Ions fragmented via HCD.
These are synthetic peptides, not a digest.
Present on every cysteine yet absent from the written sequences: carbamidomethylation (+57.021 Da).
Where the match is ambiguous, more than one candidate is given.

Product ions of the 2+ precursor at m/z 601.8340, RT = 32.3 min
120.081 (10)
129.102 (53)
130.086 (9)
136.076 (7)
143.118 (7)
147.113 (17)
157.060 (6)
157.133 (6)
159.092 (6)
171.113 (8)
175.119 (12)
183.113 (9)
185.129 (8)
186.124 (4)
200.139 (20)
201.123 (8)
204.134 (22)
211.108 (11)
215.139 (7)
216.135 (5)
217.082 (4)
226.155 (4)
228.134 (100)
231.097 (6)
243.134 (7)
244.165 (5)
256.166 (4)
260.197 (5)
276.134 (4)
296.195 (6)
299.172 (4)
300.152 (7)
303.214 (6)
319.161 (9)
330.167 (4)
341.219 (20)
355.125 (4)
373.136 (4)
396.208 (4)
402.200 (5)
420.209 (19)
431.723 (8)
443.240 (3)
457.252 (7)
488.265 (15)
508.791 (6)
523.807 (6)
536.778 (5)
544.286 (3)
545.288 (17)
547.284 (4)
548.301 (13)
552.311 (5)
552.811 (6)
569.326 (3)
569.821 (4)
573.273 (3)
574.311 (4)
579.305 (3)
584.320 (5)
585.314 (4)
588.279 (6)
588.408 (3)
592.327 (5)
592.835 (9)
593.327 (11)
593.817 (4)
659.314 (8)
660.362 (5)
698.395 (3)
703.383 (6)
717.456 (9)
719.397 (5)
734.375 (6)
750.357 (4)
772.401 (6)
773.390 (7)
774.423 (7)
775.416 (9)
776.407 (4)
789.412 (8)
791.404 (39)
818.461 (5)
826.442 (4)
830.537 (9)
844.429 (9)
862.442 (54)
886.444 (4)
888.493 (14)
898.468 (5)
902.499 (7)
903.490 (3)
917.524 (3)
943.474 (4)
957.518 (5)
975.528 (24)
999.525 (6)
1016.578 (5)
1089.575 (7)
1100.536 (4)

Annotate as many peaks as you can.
[(129.102, "y1-H2O"), (130.086, "y1-NH3"), (147.113, "y1"), (157.133, "internal-IA-CO"), (159.092, "imm. W"), (185.129, "internal-IA"), (186.124, "y2-H2O"), (200.139, "a2"), (204.134, "y2"), (211.108, "b2-NH3"), (217.082, "internal-TD"), (228.134, "b2"), (299.172, "internal-NIA"), (319.161, "y3"), (341.219, "b3"), (396.208, "y7++"), (402.200, "y4-H2O"), (420.209, "y4"), (431.723, "y8++"), (443.240, "internal-AGWK"), (488.265, "y9++"), (536.778, "y10-NH3++"), (545.288, "y10++"), (548.301, "y5"), (734.375, "y6"), (773.390, "y7-H2O"), (791.404, "y7"), (844.429, "y8-H2O"), (862.442, "y8"), (957.518, "y9-H2O"), (975.528, "y9"), (999.525, "b9"), (1089.575, "y10")]

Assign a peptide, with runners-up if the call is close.
- INIAGWKTDGK (0.90)

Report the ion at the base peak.
The peak at m/z 228.134 is assigned to b2, which represents the first 2 residues (IN), charge 1+.

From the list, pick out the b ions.
b2, b3 and b9.

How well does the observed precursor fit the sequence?
Using the theoretical m/z of 601.8300, one obtains an error of +6.6 ppm.